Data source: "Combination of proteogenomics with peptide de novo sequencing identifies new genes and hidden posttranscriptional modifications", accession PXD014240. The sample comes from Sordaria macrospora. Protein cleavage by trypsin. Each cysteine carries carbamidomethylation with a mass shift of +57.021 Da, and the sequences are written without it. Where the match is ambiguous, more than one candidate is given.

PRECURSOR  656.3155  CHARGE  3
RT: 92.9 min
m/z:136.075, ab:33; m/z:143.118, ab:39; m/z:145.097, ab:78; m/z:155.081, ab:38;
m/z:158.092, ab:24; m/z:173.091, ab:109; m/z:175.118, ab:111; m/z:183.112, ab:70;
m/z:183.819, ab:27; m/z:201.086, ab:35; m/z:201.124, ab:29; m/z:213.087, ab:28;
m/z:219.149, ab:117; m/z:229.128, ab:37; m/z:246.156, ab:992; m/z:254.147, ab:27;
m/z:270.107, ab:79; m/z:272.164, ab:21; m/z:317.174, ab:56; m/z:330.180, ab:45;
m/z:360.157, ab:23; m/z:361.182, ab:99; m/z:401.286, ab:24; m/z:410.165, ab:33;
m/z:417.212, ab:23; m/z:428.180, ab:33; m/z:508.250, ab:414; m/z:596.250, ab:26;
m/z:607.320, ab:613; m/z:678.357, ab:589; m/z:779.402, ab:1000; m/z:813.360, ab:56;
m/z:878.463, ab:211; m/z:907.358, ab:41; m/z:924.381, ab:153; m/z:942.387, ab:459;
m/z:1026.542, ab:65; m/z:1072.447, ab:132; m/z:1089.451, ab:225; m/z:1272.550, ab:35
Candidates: {"GPN[+0.9840]GTWQAEFVTAVFDAR": 0.98}
Mods: deamidation on N3 | Molecular formula: C89H127N23O28 | Precursor mass error: +1.3 ppm | Bond coverage: 13 of 17 | Source protein: Phosphatidate phosphatase APP1 catalytic domain-containing protein (SMACR_08329, A0A8S8ZKM2) | Organism: Sordaria macrospora | Observed mass: 1965.925 Da | Order taken from the database: G1-P2, G4-T5, W6-A8
Fragment assignments:
m/z:136.075, ab:33, label:?; m/z:143.118, ab:39, label:?; m/z:145.097, ab:78, label:int TA-CO; m/z:155.081, ab:38, label:b2;
m/z:158.092, ab:24, label:y1-NH3; m/z:173.091, ab:109, label:int TA; m/z:175.118, ab:111, label:y1; m/z:183.112, ab:70, label:int VT-H2O;
m/z:183.819, ab:27, label:?; m/z:201.086, ab:35, label:int AE; m/z:201.124, ab:29, label:int VT; m/z:213.087, ab:28, label:int PN[+0.9840];
m/z:219.149, ab:117, label:?; m/z:229.128, ab:37, label:y2-NH3; m/z:246.156, ab:992, label:y2; m/z:254.147, ab:27, label:?;
m/z:270.107, ab:79, label:b3; m/z:272.164, ab:21, label:?; m/z:317.174, ab:56, label:?; m/z:330.180, ab:45, label:?;
m/z:360.157, ab:23, label:?; m/z:361.182, ab:99, label:y3; m/z:401.286, ab:24, label:?; m/z:410.165, ab:33, label:b5-H2O;
m/z:417.212, ab:23, label:?; m/z:428.180, ab:33, label:b5; m/z:508.250, ab:414, label:y4; m/z:596.250, ab:26, label:b6-H2O;
m/z:607.320, ab:613, label:y5; m/z:678.357, ab:589, label:y6; m/z:779.402, ab:1000, label:y7; m/z:813.360, ab:56, label:b8;
m/z:878.463, ab:211, label:y8; m/z:907.358, ab:41, label:?; m/z:924.381, ab:153, label:b9-H2O; m/z:942.387, ab:459, label:b9;
m/z:1026.542, ab:65, label:?; m/z:1072.447, ab:132, label:b10-NH3; m/z:1089.451, ab:225, label:b10; m/z:1272.550, ab:35, label:b12-NH3